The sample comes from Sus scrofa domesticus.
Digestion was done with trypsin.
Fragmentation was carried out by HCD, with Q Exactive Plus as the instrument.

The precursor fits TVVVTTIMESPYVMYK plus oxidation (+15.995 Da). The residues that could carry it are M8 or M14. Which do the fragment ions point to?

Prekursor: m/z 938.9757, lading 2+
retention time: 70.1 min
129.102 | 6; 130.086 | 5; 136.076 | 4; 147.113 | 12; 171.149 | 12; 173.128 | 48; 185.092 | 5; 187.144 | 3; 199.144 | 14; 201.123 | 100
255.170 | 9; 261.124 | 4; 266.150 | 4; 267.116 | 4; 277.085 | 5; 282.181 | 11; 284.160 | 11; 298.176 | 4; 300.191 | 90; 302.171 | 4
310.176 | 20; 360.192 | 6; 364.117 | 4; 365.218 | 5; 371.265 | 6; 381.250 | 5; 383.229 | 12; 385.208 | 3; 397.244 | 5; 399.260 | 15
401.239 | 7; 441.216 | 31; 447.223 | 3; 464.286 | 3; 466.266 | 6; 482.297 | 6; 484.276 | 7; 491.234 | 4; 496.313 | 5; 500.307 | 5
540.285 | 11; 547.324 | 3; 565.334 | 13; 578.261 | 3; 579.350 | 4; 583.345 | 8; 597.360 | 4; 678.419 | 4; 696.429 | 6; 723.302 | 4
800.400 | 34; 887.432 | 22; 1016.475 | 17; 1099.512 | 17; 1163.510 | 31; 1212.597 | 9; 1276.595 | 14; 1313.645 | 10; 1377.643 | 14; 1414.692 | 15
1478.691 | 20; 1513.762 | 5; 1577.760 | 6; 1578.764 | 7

M8 is the modified position, so the peptide reads TVVVTTIM(+15.99)ESPYVMYK. y3+ at 441.216, y6+ at 800.400 and y7+ at 887.432 will fit M8 but will not fit M14.

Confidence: high
Peak assignments: 129.10 -> y1-H2O+, 130.09 -> y1-NH3+, 136.08 -> Imm-Y, 147.11 -> y1+, 171.15 -> int VV-CO, 173.13 -> a2+, 185.09 -> int SP, 199.14 -> int VV, 201.12 -> b2+, 261.12 -> int PY, 277.09 -> int M(+15.99)E, 282.18 -> b3-H2O+, 284.16 -> int VTT-H2O, 300.19 -> b3+, 302.17 -> int VTT, 310.18 -> y2+, 360.19 -> int PYV, 364.12 -> int M(+15.99)ES, 371.27 -> a4+, 381.25 -> b4-H2O+, 399.26 -> b4+, 401.24 -> int VVTT, 441.22 -> y3+, 447.22 -> int SPYV, 482.30 -> b5-H2O+, 491.23 -> int PYVM, 500.31 -> b5+, 540.29 -> y4+, 583.35 -> b6-H2O+, 696.43 -> b7-H2O+, 800.40 -> y6+, 887.43 -> y7+, 1016.48 -> y8+, 1099.51 -> y9-CH4SO+, 1163.51 -> y9+, 1212.60 -> y10-CH4SO+, 1276.60 -> y10+, 1313.65 -> y11-CH4SO+, 1377.64 -> y11+, 1414.69 -> y12-CH4SO+, 1478.69 -> y12+, 1513.76 -> y13-CH4SO+, 1577.76 -> y13+, 1578.76 -> y13+ isotope